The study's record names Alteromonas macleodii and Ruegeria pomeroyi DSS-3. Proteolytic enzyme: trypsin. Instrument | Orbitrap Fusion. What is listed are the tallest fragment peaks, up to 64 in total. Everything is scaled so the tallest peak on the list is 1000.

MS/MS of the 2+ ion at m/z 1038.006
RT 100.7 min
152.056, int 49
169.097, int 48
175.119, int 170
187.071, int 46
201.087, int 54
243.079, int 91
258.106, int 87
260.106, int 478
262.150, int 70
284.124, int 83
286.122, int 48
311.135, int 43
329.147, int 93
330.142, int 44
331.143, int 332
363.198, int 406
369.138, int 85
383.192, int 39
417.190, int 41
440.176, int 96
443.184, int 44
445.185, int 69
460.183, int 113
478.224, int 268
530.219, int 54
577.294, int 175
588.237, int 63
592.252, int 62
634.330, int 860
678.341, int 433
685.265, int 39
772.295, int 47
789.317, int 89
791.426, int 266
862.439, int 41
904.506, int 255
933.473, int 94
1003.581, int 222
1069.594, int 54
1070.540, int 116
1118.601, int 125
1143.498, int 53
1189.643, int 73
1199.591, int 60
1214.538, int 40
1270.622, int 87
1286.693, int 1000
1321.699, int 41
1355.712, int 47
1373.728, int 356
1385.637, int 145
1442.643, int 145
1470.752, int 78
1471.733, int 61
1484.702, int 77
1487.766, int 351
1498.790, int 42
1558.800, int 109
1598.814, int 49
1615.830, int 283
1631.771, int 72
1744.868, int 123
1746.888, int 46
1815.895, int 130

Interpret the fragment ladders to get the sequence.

The precursor ion at m/z 1038.006 carries charge 2+, so its neutral mass is 2073.997 Da.

Take water plus a proton (19.018) as the start and read the y series from the C-terminus:
y1 175.119: +156.101 = R
y2 262.150: +87.031 = S
y3 363.198: +101.048 = T
y4 478.224: +115.026 = D
y5 577.294: +99.070 = V
y6 678.341: +101.047 = T
y7 791.426: +113.085 = L/I
y8 904.506: +113.080 = L/I
y9 1003.581: +99.075 = V
y10 1118.601: +115.020 = D
y11 1189.643: +71.042 = A
y12 1286.693: +97.050 = P
y13 1373.728: +87.035 = S
y14 1487.766: +114.038 = N
y15 1558.800: +71.034 = A
y16 1615.830: +57.030 = G
y17 1744.868: +129.038 = E
y18 1815.895: +71.027 = A
Mass difference, last y ion to MH+: 259.11 = a gap that may be C(+57.02) + V, or M + Q (this step gives no order)

From a start of one proton (1.007), the b ions read from the N-terminal end:
b2 260.106: +259.099 = a gap that may be C(+57.02) + V, or M + Q (this step gives no order)
b3 331.143: +71.037 = A
b4 460.183: +129.040 = E
b(n) 588.237: +128.054 = a gap that may be Q, or A + G (this step gives no order)
b(n) 789.317: +201.080 = a gap that may be N + S (this step gives no order)

Combined: [259.099 Da]AEGANSPADVLLTVDTSR. These steps give only the mass of each gap. I and L are not distinguished.

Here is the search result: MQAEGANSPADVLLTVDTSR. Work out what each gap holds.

259.099: MQ, 259.099 by calculation
Calculated mass 2074.000 Da; observed 2073.997 Da.

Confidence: secure, 99%
What each peak is: [(1286.693, "y12"), (260.106, "b2"), (678.341, "y6"), (363.198, "y3"), (1373.728, "y13"), (1487.766, "y14"), (331.143, "b3"), (1615.830, "y16"), (478.224, "y4"), (791.426, "y7"), (904.506, "y8"), (1003.581, "y9"), (577.294, "y5"), (175.119, "y1"), (1815.895, "y18"), (1118.601, "y10"), (1744.868, "y17"), (460.183, "b4"), (1558.800, "y15"), (329.147, "int QAE"), (243.079, "b2-NH3"), (789.317, "b8"), (258.106, "int AEG"), (284.124, "int PAD"), (1470.752, "y14-NH3"), (1189.643, "y11"), (262.150, "y2"), (588.237, "b6"), (201.087, "int AE"), (1598.814, "y16-NH3"), (169.097, "int PA"), (1355.712, "y13-H2O"), (772.295, "b8-NH3"), (187.071, "int EG"), (330.142, "int GANS"), (311.135, "int QAE-H2O"), (685.265, "b7-NH3"), (383.192, "int PADV")]
Probable co-eluting peptide: GGVC[+57.0215]AFVDAEHALDPQYAR (2+), giving b5 445.185, b6 592.252, y5 634.330, y7 862.439, y8 933.473, y9 1070.540, y11 1270.622, y12 1385.637, b14 1442.643, y13 1484.702, y14 1631.771